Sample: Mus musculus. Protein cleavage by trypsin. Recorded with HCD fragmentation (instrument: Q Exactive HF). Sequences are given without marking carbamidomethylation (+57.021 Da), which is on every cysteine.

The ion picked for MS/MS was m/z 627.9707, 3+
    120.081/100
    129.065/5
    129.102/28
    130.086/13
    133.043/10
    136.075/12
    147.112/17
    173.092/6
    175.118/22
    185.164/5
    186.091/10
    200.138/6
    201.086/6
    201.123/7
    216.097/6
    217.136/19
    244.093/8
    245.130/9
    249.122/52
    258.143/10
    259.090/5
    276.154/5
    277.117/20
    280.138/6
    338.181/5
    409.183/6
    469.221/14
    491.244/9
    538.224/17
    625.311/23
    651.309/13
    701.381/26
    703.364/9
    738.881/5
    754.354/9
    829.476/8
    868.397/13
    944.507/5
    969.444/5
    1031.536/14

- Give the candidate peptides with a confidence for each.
  1. FEEASSSLSDKPLSQEK: almost certain, 99%

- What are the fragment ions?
  120.081 is immonium F | 249.122 is a2 | 129.102 is y1-H2O | 701.381 is y6 | 277.117 is b2 | 147.112 is y1 | 1031.536 is y9 | 130.086 is y1-NH3 | 868.397 is b16++ | 258.143 is y2-H2O | 703.364 is y13++ | 491.244 is y4 | 829.476 is y7 | 201.123 is internal-SL | 216.097 is internal-SQ | 173.092 is internal-EA-CO | 201.086 is internal-EA | 259.090 is internal-EE | 738.881 is y14++ | 276.154 is y2 | 944.507 is y8